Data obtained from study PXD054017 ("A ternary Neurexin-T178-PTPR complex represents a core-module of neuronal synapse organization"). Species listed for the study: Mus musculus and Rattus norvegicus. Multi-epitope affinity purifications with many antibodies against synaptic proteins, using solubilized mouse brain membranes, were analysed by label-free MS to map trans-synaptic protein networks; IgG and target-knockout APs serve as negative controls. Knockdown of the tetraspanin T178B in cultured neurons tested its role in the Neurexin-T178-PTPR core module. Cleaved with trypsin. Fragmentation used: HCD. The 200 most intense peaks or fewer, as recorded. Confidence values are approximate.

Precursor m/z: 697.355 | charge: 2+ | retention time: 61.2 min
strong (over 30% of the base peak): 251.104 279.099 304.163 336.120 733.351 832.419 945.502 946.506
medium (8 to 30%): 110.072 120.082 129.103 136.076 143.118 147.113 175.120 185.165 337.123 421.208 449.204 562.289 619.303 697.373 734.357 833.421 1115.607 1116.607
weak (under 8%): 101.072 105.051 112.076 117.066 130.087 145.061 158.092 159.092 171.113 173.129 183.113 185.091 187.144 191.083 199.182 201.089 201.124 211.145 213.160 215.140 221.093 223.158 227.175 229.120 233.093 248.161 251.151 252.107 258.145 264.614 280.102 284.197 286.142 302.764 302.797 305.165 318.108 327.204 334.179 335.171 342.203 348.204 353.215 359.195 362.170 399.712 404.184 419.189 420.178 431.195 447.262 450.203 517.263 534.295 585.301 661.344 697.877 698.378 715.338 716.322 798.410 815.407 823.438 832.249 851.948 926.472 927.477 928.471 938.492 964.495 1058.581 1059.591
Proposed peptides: {"DYGLLVNSLDER": "confident"}
PTMs: none
Molecular formula: C60H96N16O22
Monoisotopic mass: 1392.6885 Da
Cleavages seen: 9 of 11
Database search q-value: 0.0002
Species: Rattus norvegicus
Precursor neutral mass: 1392.695 Da
Peak labels: 175.120 = y_1+, 304.163 = y_2+, 419.189 = y_3+, 619.303 = y_5+, 733.351 = y_6+, 832.419 = y_7+, 945.502 = y_8+, 1058.581 = y_9+, 1115.607 = y_10+, 279.099 = b_2+, 336.120 = b_3+, 449.204 = b_4+, 562.289 = b_5+, 158.092 = y_1-NH3+, 715.338 = y_6-H2O+, 716.322 = y_6-NH3+, 928.471 = y_8-NH3+, 318.108 = b_3-H2O+, 431.195 = b_4-H2O+, 251.104 = a_2+, 421.208 = a_4+, 534.295 = a_5+, 143.118 = internal GL-CO, 171.113 = internal GL, 173.129 = internal SL-CO, 183.113 = internal SL-H2O, 185.165 = internal LV-CO, 199.182 = internal LL-CO, 201.124 = internal SL, 213.160 = internal LV, 221.093 = internal YG, 227.175 = internal LL, 229.120 = internal LD, 284.197 = internal GLL, 327.204 = internal LVN, 334.179 = internal YGL, 447.262 = internal YGLL, 136.076 = imm. Y, 252.107 = a_2+ 13C, 280.102 = b_2+ 13C, 305.165 = y_2+ 13C, 337.123 = b_3+ 13C, 450.203 = b_4+ 13C, 734.357 = y_6+ 13C, 833.421 = y_7+ 13C, 946.506 = y_8+ 13C, 1059.591 = y_9+ 13C, 1116.607 = y_10+ 13C